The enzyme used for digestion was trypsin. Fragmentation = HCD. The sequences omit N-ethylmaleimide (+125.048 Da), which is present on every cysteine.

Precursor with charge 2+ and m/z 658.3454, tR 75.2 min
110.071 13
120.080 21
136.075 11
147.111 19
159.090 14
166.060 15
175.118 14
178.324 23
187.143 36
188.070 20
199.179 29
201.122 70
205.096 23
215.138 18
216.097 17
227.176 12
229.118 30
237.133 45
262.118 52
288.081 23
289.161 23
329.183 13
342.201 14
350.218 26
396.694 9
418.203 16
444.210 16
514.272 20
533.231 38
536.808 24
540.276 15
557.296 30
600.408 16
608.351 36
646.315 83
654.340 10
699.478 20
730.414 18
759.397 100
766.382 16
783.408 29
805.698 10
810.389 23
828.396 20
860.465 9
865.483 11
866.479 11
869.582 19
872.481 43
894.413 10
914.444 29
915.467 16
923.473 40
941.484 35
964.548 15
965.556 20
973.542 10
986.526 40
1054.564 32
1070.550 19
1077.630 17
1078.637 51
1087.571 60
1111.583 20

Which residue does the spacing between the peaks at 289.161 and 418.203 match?
A difference of 129.042 is observed; it matches glutamate (E), residue mass 129.043.

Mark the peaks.
175.12 (y1), 201.12 (a2), 229.12 (b2), 289.16 (y2), 329.18 (internal ITN), 342.20 (internal LLD), 418.20 (y3), 444.21 (b4), 533.23 (y4), 557.30 (b5), 646.32 (y5), 759.40 (y6), 872.48 (y7), 986.53 (y8), 1070.55 (y9-NH3), 1087.57 (y9)

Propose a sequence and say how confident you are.
DITNLLLDENR
Confidence: 99%
Could also be: none

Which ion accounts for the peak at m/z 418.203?
mz=418.203; ion=y3; description=the last 3 residues (ENR), charge 1+

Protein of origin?
ENTH domain-containing protein (AAT19DRAFT_12270, A0A2T0AFR9, Rhodotorula toruloides), residues 135 to 145; it is shared, with other genes numbering 3.

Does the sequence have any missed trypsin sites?
Count: 0.

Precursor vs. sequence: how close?
m/z calculated: 658.3462. Resulting error: -1.3 ppm.